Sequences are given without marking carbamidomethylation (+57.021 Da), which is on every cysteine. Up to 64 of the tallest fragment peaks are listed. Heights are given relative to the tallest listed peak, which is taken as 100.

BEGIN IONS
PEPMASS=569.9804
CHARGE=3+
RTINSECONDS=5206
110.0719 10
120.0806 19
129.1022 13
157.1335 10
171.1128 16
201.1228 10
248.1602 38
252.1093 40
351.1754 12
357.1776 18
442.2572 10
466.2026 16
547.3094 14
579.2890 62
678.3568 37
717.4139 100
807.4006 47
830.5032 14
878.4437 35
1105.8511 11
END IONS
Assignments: 248.1602 = y2+ +TK, 547.3094 = y5+ +ADI, 717.4139 = y7+ +GI, 830.5032 = y8+ +L, 252.1093 = b2+ +NH, 351.1754 = b3+ +V, 466.2026 = b4+ +D, 579.2890 = b5+ +L, 678.3568 = b6+ +V, 807.4006 = b7+ +E, 878.4437 = b8+ +A, 129.1022 = y1-H2O+, 171.1128 = internal LG, 357.1776 = internal GIAD, 110.0719 = imm. H
Sequence: NHVDLVEALGIADITK (99%)
Mods: none
Molecular formula: C75H126N20O25
Calculated mass: 1706.9203 Da
Mass error: -0.5 ppm
Explained intensity: 89%
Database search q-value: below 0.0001
Taxon: Solanum lycopersicum
Order not fixed by the main ion series: N1-H2, G10-I11, A12-I14, T15-K16

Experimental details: Sample organism: Solanum lycopersicum. The sample: strain: Micro-Tom; material: stamens from 10 mm floral buds. For digestion, trypsin was used. Which instrument? Q Exactive.